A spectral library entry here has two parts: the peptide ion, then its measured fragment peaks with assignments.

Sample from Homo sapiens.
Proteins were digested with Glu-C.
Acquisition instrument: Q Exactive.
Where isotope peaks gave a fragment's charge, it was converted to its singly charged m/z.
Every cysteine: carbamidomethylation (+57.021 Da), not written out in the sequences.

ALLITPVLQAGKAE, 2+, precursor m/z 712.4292
110.072 9
120.081 16
129.102 41
130.050 7 y(1)-H2O+
136.076 18
148.061 18 y(1)+
157.134 42 a(2)+
169.134 9 internal-PV-CO
185.129 100 b(2)+
186.124 8 internal-GK
197.129 13 internal-PV
199.181 26 internal-LL-CO
215.139 16 internal-IT
227.175 20 internal-LL
253.191 16
286.176 18
298.212 96 b(3)+
310.212 14 internal-PVL
328.223 15 internal-LIT
354.237 7
381.250 14
383.302 10 a(4)+
399.260 17
404.215 13 y(4)+
411.297 9 b(4)+
438.272 15 internal-PVLQ
475.251 20 y(5)+
509.309 12 internal-PVLQA
512.345 9 b(5)+
539.319 8
586.283 9 y(6)-NH3+
603.309 10 y(6)+
694.425 16
716.395 20 y(7)+
765.464 13
795.474 7
866.510 8
912.516 97 y(9)+
1013.563 58 y(10)+
1126.647 16 y(11)+
Conf.: confident, 99%

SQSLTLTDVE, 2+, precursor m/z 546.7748
84.045 16 E-H2O immonium
85.011 23
86.097 44 L/I immonium
92.017 29
102.055 15 E immonium
103.022 11
105.066 9
120.081 9
130.050 25 y(1)-H2O+
134.993 8
146.064 9
148.060 100 y(1)+
160.043 19
176.020 13
177.087 9
178.053 88
187.108 13
194.031 7
201.123 9
210.025 61
212.021 8
212.041 8
215.103 7
215.139 8
216.098 24 b(2)+
217.082 9
229.118 8 y(2)-H2O+
244.129 7
247.129 28 y(2)+
284.160 8
285.119 14 b(3)-H2O+
303.129 13 b(3)+
398.203 11 b(4)-H2O+
481.241 7
499.251 13 b(5)-H2O+
517.261 11 b(5)+
529.256 51
557.078 11
574.985 12
612.336 9 b(6)-H2O+
Conf.: confident, 99%

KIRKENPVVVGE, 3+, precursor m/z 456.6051
102.055 22 E immonium
110.072 9
115.087 6
120.081 9
129.102 40
130.050 38 y(1)-H2O+
136.076 12
143.118 16
148.060 68 y(1)+
159.076 7
166.053 15
169.133 12 internal-PV-CO
170.045 29
171.149 6
187.071 29 y(2)-H2O+
197.128 10 internal-PV
205.082 59 y(2)+
344.936 9
362.947 11
438.923 9
769.468 10 b(6)+
866.519 8 b(7)+
868.534 16
911.461 21
920.567 15
937.594 41 a(8)+
948.563 12 b(8)-NH3+
965.589 71 b(8)+
994.612 6
1019.635 23
1022.609 13
1036.662 57 a(9)+
1047.631 12 b(9)-NH3+
1064.656 100 b(9)+
1090.564 7
1093.681 8
1121.678 13
1135.730 11 a(10)+
1163.725 17 b(10)+
1220.748 8 b(11)+
Conf.: confident, 99%

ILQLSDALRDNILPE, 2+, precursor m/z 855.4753
148.060 2 y(1)+
199.180 8 a(2)+
211.144 2 internal-LP
214.155 1 internal-LQ-CO
227.175 6 b(2)+
242.150 5 internal-LQ
245.113 100 y(2)+
355.234 12 b(3)+
358.197 7 y(3)+
468.317 1 b(4)+
498.255 3
611.340 2
768.472 2
772.358 3
796.468 3
857.449 3
885.442 5
970.536 2
998.527 5
1010.601 1 b(9)+
1013.499 7
1040.574 3 y(9)+
1098.590 2
1108.569 2
1111.612 2
1125.627 2 b(10)+
1126.586 6
1155.601 3 y(10)+
1194.650 2
1211.674 5 a(11)+
1222.647 3 b(11)-NH3+
1239.668 23 b(11)+
1242.631 8 y(11)+
1324.758 13 a(12)+
1336.746 1
1352.755 20 b(12)+
1355.716 6 y(12)+
1421.842 3
1437.842 31 a(13)+
1465.838 44 b(13)+
Conf.: confident, 99%